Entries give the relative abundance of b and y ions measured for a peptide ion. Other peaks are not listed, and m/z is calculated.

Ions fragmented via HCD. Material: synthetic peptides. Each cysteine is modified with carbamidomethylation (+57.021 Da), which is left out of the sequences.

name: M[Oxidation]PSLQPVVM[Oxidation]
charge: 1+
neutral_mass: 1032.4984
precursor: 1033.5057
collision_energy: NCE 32
m/z | Intensity | Ion
:--- | :--- | :---
166.0532 | 0.090 | y_1
245.0954 | 0.200 | b_2
265.1216 | 0.390 | y_2
332.1275 | 0.100 | b_3
445.2115 | 0.100 | b_4
461.2428 | 1.000 | y_4
573.2701 | 0.360 | b_5
589.3014 | 0.070 | y_5
769.3913 | 0.070 | b_7
868.4597 | 0.050 | b_8

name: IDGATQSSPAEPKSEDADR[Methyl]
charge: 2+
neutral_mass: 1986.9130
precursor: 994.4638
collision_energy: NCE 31
m/z | Intensity | Ion
:--- | :--- | :---
189.1346 | 0.250 | y_1
286.1397 | 0.060 | b_3
375.1987 | 0.160 | y_3
586.2831 | 0.050 | b_6
614.7938 | 0.080 | y_11++
701.8259 | 0.080 | y_13++
706.3002 | 0.070 | y_6
765.8552 | 0.140 | y_14++
816.3790 | 0.250 | y_15++
880.4083 | 0.700 | y_17++
931.4479 | 0.960 | y_8
937.9218 | 0.070 | y_18++
1057.4796 | 0.080 | b_11
1060.4906 | 0.060 | y_9
1131.5277 | 0.060 | y_10
1228.5804 | 1.000 | y_11
1315.6124 | 0.270 | y_12
1402.6445 | 0.290 | y_13
1530.7030 | 0.080 | y_14

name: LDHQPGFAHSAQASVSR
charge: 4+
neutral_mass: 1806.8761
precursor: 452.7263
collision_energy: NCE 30
m/z | Intensity | Ion
:--- | :--- | :---
175.1190 | 0.340 | y_1
181.1133 | 0.030 | y_3++
224.6293 | 0.040 | y_4++
229.1183 | 0.030 | b_2
262.1510 | 0.770 | y_2
361.2194 | 0.830 | y_3
366.1772 | 0.240 | b_3
438.8898 | 0.050 | y_13+++
448.2514 | 1.000 | y_4
454.2180 | 0.040 | b_13+++
471.7412 | 0.100 | y_9++
494.2358 | 0.440 | b_4
502.2408 | 0.130 | b_9++
507.2598 | 0.040 | y_10++
519.2885 | 0.550 | y_5
545.7569 | 0.190 | b_10++
580.7940 | 0.110 | y_11++
581.2755 | 0.360 | b_11++
609.3047 | 0.140 | y_12++
645.3047 | 0.400 | b_12++
647.3471 | 0.130 | y_6
657.8311 | 0.130 | y_13++
680.8233 | 0.180 | b_13++
718.3842 | 0.040 | y_7
805.4163 | 0.190 | y_8
866.4155 | 0.050 | b_8

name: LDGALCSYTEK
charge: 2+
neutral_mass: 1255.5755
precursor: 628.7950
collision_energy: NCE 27
m/z | Intensity | Ion
:--- | :--- | :---
147.1128 | 0.060 | y_1
229.1183 | 0.420 | b_2
276.1554 | 0.050 | y_2
286.1397 | 0.350 | b_3
357.1768 | 0.380 | b_4
377.2031 | 0.140 | y_3
394.1682 | 0.020 | y_6++
450.7102 | 0.140 | y_7++
470.2609 | 0.070 | b_5
486.2288 | 0.010 | y_8++
514.7395 | 0.050 | y_9++
540.2664 | 0.090 | y_4
572.2530 | 0.040 | y_10++
627.2985 | 0.320 | y_5
630.2916 | 0.020 | b_6
787.3291 | 1.000 | y_6
900.4131 | 0.880 | y_7
971.4503 | 0.130 | y_8
1028.4717 | 0.840 | y_9
1143.4987 | 0.500 | y_10

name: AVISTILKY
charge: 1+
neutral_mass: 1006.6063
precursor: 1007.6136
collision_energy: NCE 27
m/z | Intensity | Ion
:--- | :--- | :---
171.1128 | 0.089 | b_2
284.1969 | 0.482 | b_3
310.1761 | 0.322 | y_2
371.2289 | 0.143 | b_4
423.2602 | 0.357 | y_3
472.2766 | 0.536 | b_5
536.3442 | 0.250 | y_4
585.3607 | 1.000 | b_6
637.3920 | 0.161 | y_5
698.4447 | 0.447 | b_7
724.4240 | 0.268 | y_6
837.5081 | 0.161 | y_7

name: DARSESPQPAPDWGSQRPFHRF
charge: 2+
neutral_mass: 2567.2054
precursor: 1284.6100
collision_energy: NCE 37
m/z | Intensity | Ion
:--- | :--- | :---
187.0713 | 0.060 | b_2
322.1874 | 0.104 | y_2
343.1725 | 0.269 | b_3
430.2045 | 0.075 | b_4
459.2463 | 0.119 | y_3
559.2471 | 0.507 | b_5
646.2791 | 0.149 | b_6
703.3674 | 0.552 | y_5
849.4184 | 0.060 | y_14++
859.4686 | 0.045 | y_6
871.3904 | 0.239 | b_8
933.4299 | 0.060 | b_17++
961.9741 | 0.104 | y_16++
1005.4901 | 0.060 | y_17++
1039.4803 | 0.179 | b_10
1124.0199 | 0.269 | b_20++
1136.5331 | 0.284 | b_11
1202.0704 | 0.373 | b_21++
1227.0966 | 0.388 | y_21++
1251.5601 | 1.000 | b_12
1317.6599 | 0.373 | y_10

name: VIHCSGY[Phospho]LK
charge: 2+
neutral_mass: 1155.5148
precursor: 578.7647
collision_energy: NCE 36
m/z | Intensity | Ion
:--- | :--- | :---
147.1128 | 0.200 | y_1
213.1598 | 0.030 | b_2
260.1969 | 0.100 | y_2
350.2187 | 0.250 | b_3
472.6884 | 1.000 | y_7++
503.2265 | 0.050 | y_3
510.2493 | 0.030 | b_4
529.2305 | 0.070 | y_8++
560.2480 | 0.170 | y_4
647.2800 | 0.450 | y_5
654.3028 | 0.020 | b_6
807.3107 | 0.490 | y_6
897.3325 | 0.060 | b_7
944.3696 | 0.280 | y_7

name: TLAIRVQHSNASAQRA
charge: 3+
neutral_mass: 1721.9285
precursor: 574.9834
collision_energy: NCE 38
m/z | Intensity | Ion
:--- | :--- | :---
215.1390 | 0.180 | b_2
286.1761 | 0.050 | b_3
445.2518 | 0.060 | y_4
460.2773 | 0.050 | b_8++
471.2310 | 0.050 | y_9++
503.7932 | 0.040 | b_9++
560.8147 | 0.030 | b_10++
603.3209 | 0.140 | y_6
662.8451 | 0.040 | y_12++
717.3638 | 0.210 | y_7
719.3871 | 0.250 | y_13++
754.9056 | 1.000 | y_14++
782.4883 | 0.200 | b_7
804.3959 | 0.240 | y_8
811.4477 | 0.170 | y_15++
941.4548 | 0.070 | y_9
1069.5133 | 0.020 | y_10
1168.5818 | 0.020 | y_11

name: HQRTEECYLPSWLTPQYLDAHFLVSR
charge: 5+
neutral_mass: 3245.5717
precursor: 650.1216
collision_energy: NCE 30
m/z | Intensity | Ion
:--- | :--- | :---
175.1190 | 0.050 | y_1
262.1510 | 0.060 | y_2
361.2194 | 0.080 | y_3
379.7190 | 0.040 | y_6++
415.2376 | 0.160 | y_7++
471.1983 | 0.120 | b_7++
472.7511 | 0.040 | y_8++
474.3035 | 0.150 | y_4
482.5894 | 0.400 | y_12+++
516.2719 | 0.060 | y_13+++
529.2931 | 0.060 | y_9++
552.7300 | 0.480 | b_8++
601.2824 | 0.170 | b_14+++
609.2720 | 0.740 | b_9++
610.8248 | 0.210 | y_10++
621.3719 | 0.250 | y_5
657.7984 | 0.120 | b_10++
674.8541 | 0.110 | y_11++
677.3547 | 0.010 | y_17+++
701.3145 | 0.440 | b_11++
723.3804 | 1.000 | y_12++
758.4308 | 0.140 | y_6
768.3687 | 0.020 | b_18+++
773.9042 | 0.240 | y_13++
781.3588 | 0.110 | b_6
794.3541 | 0.220 | b_12++
829.4679 | 0.160 | y_7
830.4463 | 0.080 | y_14++
850.8961 | 0.090 | b_13++
901.4200 | 0.030 | b_14++
941.3894 | 0.020 | b_7
944.4948 | 0.200 | y_8
1057.5789 | 0.170 | y_9
1104.4528 | 0.060 | b_8
1217.5367 | 0.250 | b_9
1220.6422 | 0.190 | y_10
1348.7008 | 0.030 | y_11
1401.6216 | 0.010 | b_11

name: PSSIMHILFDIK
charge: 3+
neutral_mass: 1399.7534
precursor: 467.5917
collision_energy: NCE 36
m/z | Intensity | Ion
:--- | :--- | :---
147.1128 | 0.900 | y_1
185.0921 | 0.140 | b_2
260.1969 | 1.000 | y_2
272.1241 | 0.150 | b_3
327.1574 | 0.390 | b_6++
375.2238 | 0.100 | y_3
383.6995 | 0.110 | b_7++
385.2082 | 0.190 | b_4
440.2415 | 0.160 | b_8++
443.2633 | 0.070 | y_7++
516.2487 | 0.160 | b_5
522.2922 | 0.150 | y_4
635.3763 | 0.250 | y_5
653.3076 | 0.350 | b_6
748.4603 | 0.140 | y_6
766.3916 | 0.070 | b_7
885.5193 | 0.110 | y_7
1016.5598 | 0.060 | y_8

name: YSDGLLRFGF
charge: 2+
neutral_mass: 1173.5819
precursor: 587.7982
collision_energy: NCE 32
m/z | Intensity | Ion
:--- | :--- | :---
166.0863 | 0.510 | y_1
223.1077 | 0.660 | y_2
251.1026 | 0.160 | b_2
505.2587 | 0.090 | b_9++
526.2772 | 0.240 | y_4
639.3613 | 0.540 | y_5
752.4454 | 0.170 | y_6
809.4669 | 0.820 | y_7
924.4938 | 1.000 | y_8
1011.5258 | 0.900 | y_9

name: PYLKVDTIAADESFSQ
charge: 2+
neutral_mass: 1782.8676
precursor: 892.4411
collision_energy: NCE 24
m/z | Intensity | Ion
:--- | :--- | :---
147.0764 | 1.000 | y_1
234.1084 | 0.740 | y_2
261.1234 | 0.230 | b_2
381.1768 | 0.240 | y_3
468.2089 | 0.230 | y_4
601.3708 | 0.170 | b_5
658.8403 | 0.220 | b_12++
702.3563 | 0.220 | b_13++
712.2784 | 0.220 | y_6
775.8905 | 0.230 | b_14++
783.3156 | 0.220 | y_7
817.4454 | 0.170 | b_7
819.4065 | 0.650 | b_15++
854.3527 | 0.370 | y_8
930.5295 | 0.730 | b_8
1001.5666 | 0.510 | b_9
1072.6038 | 0.460 | b_10
1316.6732 | 0.270 | b_12
1403.7053 | 0.260 | b_13
1523.7588 | 0.200 | y_14
1550.7737 | 0.490 | b_14